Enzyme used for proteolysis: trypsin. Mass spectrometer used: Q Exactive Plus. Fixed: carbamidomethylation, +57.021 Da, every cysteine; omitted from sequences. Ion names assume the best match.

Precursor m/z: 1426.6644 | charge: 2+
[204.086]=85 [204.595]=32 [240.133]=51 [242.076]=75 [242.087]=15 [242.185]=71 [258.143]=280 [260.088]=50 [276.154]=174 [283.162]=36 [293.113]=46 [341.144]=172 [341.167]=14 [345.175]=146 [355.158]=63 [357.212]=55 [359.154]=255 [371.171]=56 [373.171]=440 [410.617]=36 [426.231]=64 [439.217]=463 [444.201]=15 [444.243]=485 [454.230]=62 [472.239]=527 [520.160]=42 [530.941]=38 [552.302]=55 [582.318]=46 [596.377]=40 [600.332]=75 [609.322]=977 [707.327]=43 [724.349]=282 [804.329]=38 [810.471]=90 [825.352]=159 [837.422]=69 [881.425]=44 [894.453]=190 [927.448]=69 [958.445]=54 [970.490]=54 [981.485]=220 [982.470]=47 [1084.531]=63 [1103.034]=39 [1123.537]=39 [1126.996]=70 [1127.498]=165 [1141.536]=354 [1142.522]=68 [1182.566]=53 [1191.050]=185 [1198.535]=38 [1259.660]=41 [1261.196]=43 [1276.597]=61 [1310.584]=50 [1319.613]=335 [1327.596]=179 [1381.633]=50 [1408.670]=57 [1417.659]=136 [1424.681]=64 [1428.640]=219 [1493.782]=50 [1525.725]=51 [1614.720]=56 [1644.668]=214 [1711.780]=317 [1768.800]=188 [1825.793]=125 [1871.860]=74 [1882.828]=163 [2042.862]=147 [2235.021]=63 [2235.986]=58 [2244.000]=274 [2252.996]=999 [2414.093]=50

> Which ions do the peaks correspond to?
276.15 y2; 439.22 y3; 552.30 y4; 609.32 y5; 724.35 y6; 837.42 y7; 894.45 y8; 981.49 y9; 1327.60 y11; 1428.64 y12; 1614.72 y14; 1768.80 y16; 1825.79 y17; 1882.83 y18; 2042.86 y19; 2253.00 y21; 1127.00 y21^2; 1191.05 y22^2; 1319.61 y25^2; 359.15 b4; 472.24 b5; 600.33 b6; 810.47 b8; 970.49 b9; 1084.53 b11; 1424.68 b15; 1525.73 b16; 1711.78 b17; 1871.86 b18; 2244.00 b22; 2414.09 b24; 258.14 y2-H2O; 707.33 y6-NH3; 1310.58 y11-NH3; 2235.99 y21-NH3; 341.14 b4-H2O; 454.23 b5-H2O; 582.32 b6-H2O; 1123.54 b12-H2O; 1198.54 b24-H2O^2; 444.24 a5; 1417.66 prec-H2O^2; 242.08 int DSG-H2O; 242.19 int LK; 260.09 int DSG; 293.11 int YE; 371.17 int PLC; 373.17 int DSGL; 1127.50 y21^2 iso1

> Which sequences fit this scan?
#1 VDSGLKPLCGGGPGETWCSGLDGLYEK - 99%

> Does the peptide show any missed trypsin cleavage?
None were missed.

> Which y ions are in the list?
y2, y3, y4, y5, y6, y7, y8, y9, y11, y12, y14, y16, y17, y18, y19, y21, y22 and y25.

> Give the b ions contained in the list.
b4, b5, b6, b8, b9, b11, b15, b16, b17, b18, b22 and b24.

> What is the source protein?
Fructose-bisphosphate aldolase (PTTT1_LOCUS32961, A0A8J9TRB0), residues 50 to 76.